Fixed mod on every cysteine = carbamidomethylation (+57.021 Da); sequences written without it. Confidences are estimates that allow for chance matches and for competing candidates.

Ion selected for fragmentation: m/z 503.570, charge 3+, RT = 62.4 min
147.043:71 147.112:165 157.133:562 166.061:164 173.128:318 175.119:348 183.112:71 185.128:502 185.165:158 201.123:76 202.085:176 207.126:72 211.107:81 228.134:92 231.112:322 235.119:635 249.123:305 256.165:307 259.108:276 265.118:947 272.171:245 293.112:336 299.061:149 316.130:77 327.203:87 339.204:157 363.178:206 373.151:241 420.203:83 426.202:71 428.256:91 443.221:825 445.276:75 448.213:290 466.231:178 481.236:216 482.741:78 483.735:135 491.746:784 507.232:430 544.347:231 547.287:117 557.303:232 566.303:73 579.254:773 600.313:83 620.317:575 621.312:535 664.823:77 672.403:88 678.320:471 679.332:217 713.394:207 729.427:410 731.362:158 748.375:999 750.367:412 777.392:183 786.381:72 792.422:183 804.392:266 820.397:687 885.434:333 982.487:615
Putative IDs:
1. YEAYPHQLSGGMR - almost certain, 99%
Modified residues: none
Molecular formula: C66H97N19O20S
Share of listed intensity explained: 36%
Source protein: Peptide ABC transporter ATP-binding protein (B9G79_08225, A0A1Z3NDC0)
Precursor neutral mass: 1507.688 Da
Order not fixed by the main ion series: Y1-E2, A3-Y4, G11-M12
Fragment annotation:
* 175.119 = y1
* 265.118 = a2
* 293.112 = b2
* 363.178 = y3
* 420.203 = y4
* 443.221 = y8^2
* 482.741 = y9-18^2
* 491.746 = y9^2
* 507.232 = y5
* 620.317 = y6
* 748.375 = y7
* 885.434 = y8
* 982.487 = y9
Probably mixed in: ALAAVGSMER, 2+, precursor 502.76. Ions: b2 185.128, b3 256.165, b4 327.203, y5 579.254, y6 678.320, y8 820.397

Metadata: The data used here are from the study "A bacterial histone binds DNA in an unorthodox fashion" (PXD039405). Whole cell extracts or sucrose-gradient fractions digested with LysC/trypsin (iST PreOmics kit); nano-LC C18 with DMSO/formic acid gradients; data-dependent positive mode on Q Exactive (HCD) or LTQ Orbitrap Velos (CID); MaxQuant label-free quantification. Recorded for this sample: organism: Bdellovibrio bacteriovorus; material: cells; extract: whole cell extract; method: Q Exactive, HCD, 120 min gradient. The proteins had been digested by trypsin. Note that fragmentation was by HCD.